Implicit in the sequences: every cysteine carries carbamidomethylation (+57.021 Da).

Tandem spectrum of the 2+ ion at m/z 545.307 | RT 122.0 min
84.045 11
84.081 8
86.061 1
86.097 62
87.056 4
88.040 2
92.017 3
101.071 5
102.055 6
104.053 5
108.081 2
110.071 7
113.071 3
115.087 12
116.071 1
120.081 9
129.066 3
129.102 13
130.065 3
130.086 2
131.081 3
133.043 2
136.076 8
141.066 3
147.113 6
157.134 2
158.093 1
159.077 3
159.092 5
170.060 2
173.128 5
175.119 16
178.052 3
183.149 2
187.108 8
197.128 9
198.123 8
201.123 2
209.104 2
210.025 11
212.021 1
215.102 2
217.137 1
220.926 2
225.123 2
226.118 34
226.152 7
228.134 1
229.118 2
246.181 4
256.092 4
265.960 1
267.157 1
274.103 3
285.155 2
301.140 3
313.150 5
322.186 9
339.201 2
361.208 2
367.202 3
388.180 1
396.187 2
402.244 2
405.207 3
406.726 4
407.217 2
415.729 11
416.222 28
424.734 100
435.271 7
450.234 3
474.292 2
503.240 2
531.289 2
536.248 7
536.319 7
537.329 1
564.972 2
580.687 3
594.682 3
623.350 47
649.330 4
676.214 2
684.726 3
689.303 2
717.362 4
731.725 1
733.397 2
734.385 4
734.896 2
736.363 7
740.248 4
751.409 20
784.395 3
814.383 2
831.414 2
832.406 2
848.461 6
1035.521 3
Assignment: QLPQSTLFR
Est. probability: 0.99
Chemical formula: C49H80N14O14 | Theoretical neutral mass: 1088.5978 Da | Explained intensity: 60% | Backbone bonds with an ion: 7 of 8 | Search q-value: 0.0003 | Source protein: Serpin B7 (SERPINB7, O75635) | Location: 348-356 | Protein's organism: Homo sapiens | Residues whose order the peaks leave open: Q1-L2
Peak identities: 175.12 y1, 322.19 y2, 435.27 y3, 536.32 y4, 623.35 y5, 751.41 y6, 848.46 y7, 424.73 y7++, 339.20 b3, 158.09 y1-NH3, 733.40 y6-H2O, 734.39 y6-NH3, 367.20 y6-H2O++, 415.73 y7-H2O++, 416.22 y7-NH3++, 225.12 b2-NH3, 450.23 b4-NH3, 101.07 a1, 198.12 int(PQ-CO), 226.12 int(PQ), 313.15 int(PQS), 84.05 Imm-Q-NH3, 86.10 Imm-L/I, 120.08 Imm-F

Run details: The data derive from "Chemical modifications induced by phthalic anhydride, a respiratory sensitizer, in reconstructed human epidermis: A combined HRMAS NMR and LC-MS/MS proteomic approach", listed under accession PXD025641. Sample source (organism): Homo sapiens. Sample details: material: reconstructed human epidermis. Digestion: trypsin. Instrument: Q Exactive HF.